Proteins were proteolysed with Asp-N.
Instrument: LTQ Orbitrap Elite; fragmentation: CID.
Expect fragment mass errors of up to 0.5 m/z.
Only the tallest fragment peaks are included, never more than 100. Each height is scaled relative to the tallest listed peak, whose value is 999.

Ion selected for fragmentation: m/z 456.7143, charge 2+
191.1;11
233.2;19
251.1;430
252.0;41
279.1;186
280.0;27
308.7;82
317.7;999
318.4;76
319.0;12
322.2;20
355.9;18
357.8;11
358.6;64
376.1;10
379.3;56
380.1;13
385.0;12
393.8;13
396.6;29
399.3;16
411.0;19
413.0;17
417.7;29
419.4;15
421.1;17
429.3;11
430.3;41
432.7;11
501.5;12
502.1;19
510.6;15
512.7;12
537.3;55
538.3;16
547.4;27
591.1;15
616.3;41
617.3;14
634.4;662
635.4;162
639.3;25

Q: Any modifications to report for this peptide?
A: The answer is no.

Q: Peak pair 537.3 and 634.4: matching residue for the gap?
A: gap=97.1; residue=proline (P); residue mass=97.1

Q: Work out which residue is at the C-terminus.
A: R (arginine).

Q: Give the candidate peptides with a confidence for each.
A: DYPTNFR, 0.99

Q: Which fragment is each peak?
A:
- a2, 251.1
- b2, 279.1
- y5-H2O++, 308.7
- y5++, 317.7
- y2, 322.2
- y4, 537.3
- y4 isotope, 538.3
- y5-H2O, 616.3
- y5, 634.4
- y5 isotope, 635.4

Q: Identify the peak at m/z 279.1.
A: The annotation at m/z 279.1 is b2, which stands for the first 2 residues (DY), charge 1+.

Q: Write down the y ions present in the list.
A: y2, y4 and y5.